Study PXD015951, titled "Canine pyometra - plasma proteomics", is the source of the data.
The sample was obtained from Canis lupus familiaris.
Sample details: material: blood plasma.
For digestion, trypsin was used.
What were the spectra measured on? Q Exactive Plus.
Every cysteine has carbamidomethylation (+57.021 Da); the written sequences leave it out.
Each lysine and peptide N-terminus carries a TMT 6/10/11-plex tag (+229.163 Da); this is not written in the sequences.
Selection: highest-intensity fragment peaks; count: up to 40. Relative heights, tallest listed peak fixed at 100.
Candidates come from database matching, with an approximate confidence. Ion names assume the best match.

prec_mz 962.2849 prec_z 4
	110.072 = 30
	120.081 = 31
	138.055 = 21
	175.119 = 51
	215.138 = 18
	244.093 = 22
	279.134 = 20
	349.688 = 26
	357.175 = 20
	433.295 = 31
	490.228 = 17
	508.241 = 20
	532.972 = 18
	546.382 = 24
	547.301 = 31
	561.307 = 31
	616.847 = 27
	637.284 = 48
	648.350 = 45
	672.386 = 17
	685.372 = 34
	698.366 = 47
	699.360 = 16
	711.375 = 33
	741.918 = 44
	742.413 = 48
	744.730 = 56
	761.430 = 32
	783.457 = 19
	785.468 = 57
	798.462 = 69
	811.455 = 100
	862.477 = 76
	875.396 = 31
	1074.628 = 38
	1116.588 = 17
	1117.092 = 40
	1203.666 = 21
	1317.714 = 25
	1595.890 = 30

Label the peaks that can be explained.
175.119: y1+; 547.301: y4+; 648.350: y5+; 761.430: y6+; 862.477: y7+; 1074.628: y9+; 1203.666: y10+; 1317.714: y11+; 561.307: b3+; 698.366: b4+; 349.688: b4++; 811.455: b5+; 616.847: b9++; 685.372: b10++; 741.918: b11++; 1595.890: b12+; 798.462: b12++; 1116.588: b18++; 744.730: b18+++; 742.413: y13-H2O++; 1117.092: y20-H2O++; 783.457: a5+; 215.138: int. TL; 244.093: int. NE; 357.175: int. LNE; 508.241: int. PPPSE; 637.284: int. PPPSEE; 110.072: immonium H

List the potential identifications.
TTEHIPPQVHLLPPPSEELALNELVTLTCLVR - confident, 99%

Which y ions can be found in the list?
y1, y4, y5, y6, y7, y9, y10 and y11.